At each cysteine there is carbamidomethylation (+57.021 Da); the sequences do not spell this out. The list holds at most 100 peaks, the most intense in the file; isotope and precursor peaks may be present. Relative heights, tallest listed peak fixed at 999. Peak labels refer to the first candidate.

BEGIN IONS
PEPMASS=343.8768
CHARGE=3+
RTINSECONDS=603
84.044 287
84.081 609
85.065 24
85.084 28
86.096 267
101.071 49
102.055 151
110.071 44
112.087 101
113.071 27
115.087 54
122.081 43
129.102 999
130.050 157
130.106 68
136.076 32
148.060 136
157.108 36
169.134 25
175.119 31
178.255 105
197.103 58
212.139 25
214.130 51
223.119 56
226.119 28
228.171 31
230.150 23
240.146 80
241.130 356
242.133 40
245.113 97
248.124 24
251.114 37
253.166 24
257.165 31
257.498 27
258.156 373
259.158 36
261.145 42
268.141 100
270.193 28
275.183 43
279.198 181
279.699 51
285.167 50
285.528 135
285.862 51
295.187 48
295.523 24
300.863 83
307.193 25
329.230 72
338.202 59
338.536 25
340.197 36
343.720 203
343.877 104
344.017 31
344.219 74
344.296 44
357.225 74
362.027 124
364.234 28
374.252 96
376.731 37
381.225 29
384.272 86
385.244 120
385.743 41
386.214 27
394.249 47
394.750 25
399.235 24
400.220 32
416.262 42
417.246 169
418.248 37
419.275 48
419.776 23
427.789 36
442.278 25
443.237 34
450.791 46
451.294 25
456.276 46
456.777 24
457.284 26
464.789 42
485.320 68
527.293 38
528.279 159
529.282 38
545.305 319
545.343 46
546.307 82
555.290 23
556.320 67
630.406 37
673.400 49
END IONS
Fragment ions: [(84.044, "immonium E-H2O"), (84.081, "immonium K-NH3"), (85.084, "immonium K-NH3 iso1"), (86.096, "immonium L/I"), (101.071, "immonium Q"), (102.055, "immonium E"), (112.087, "immonium R-NH3"), (130.050, "y1-H2O"), (148.060, "y1"), (240.146, "b2-H2O"), (241.130, "b2-NH3"), (242.133, "b2-NH3 iso1"), (258.156, "b2"), (259.158, "b2 iso1"), (261.145, "y2"), (307.193, "b5++"), (329.230, "a3"), (338.202, "precursor-NH3+++"), (338.536, "precursor-NH3+++ iso1"), (340.197, "b3-NH3"), (343.877, "precursor+++"), (357.225, "b3"), (376.731, "b6-NH3++"), (384.272, "int(RVK)"), (385.244, "b6++"), (385.743, "b6++ iso1"), (399.235, "y3-H2O"), (400.220, "y3-NH3"), (417.246, "y3"), (418.248, "y3 iso1"), (456.276, "y7-NH3++"), (456.777, "y7-NH3++ iso1"), (464.789, "y7++"), (485.320, "b4"), (527.293, "y4-H2O"), (528.279, "y4-NH3"), (529.282, "y4-NH3 iso1"), (545.305, "y4"), (546.307, "y4 iso1"), (673.400, "y5")]
Candidates, best first:
* TRVKQRLE [very high]
Calculated mass: 1028.6091 Da
Precursor error: -0.5 ppm
Explained intensity: 53%
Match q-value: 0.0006
Source protein: Desmoplakin (DSP, P15924)
Protein positions: 1847-1854
Precursor neutral mass: 1028.609 Da
Order not shown by the fragments: none

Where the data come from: Taxonomy: Homo sapiens. The sample: material: cell lysate affinity pull-down; extract: anti-HA pull-down. The peptides result from digestion with Glu-C. Fragmentation: HCD; instrument: Orbitrap Fusion Lumos.